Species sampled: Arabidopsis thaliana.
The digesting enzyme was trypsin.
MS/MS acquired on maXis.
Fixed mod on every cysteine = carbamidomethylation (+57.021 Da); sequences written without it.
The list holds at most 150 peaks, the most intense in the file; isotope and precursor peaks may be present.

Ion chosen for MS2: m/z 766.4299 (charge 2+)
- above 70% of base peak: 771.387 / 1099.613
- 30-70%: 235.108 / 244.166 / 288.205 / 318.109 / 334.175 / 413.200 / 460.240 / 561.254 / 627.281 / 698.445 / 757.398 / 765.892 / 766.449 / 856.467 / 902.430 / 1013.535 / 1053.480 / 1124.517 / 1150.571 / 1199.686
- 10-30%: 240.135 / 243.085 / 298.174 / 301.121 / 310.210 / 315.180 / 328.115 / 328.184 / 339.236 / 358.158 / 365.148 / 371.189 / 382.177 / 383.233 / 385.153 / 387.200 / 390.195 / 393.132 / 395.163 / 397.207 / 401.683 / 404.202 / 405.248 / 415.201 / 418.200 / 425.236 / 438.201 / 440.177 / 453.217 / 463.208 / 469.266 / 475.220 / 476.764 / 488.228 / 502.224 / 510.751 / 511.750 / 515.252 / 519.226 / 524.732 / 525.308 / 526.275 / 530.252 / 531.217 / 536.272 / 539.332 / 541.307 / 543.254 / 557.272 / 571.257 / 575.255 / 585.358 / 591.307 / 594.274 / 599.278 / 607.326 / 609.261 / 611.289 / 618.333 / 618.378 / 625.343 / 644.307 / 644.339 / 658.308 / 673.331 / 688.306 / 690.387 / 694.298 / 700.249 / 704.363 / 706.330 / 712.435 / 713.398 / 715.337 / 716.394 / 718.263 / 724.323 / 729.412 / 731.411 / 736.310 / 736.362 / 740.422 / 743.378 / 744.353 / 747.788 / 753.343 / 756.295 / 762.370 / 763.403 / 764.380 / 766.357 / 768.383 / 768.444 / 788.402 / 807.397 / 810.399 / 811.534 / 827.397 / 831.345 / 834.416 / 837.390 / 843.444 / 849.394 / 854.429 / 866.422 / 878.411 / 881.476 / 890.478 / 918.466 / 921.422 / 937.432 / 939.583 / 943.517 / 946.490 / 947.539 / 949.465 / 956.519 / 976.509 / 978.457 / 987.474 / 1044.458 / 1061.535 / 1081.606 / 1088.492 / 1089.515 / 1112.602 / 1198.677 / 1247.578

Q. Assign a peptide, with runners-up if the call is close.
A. AYVVCQLLEIVPK (prob. 0.99)

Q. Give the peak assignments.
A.
1099.613 y9
244.166 y2
334.175 b3
235.108 b2
698.445 y6
585.358 y5
834.416 b7
811.534 y7
1081.606 y9-H2O
575.255 b5-H2O
1198.677 y10
541.307 y9-H2O++
939.583 y8

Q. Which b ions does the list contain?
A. b2, b3 and b7.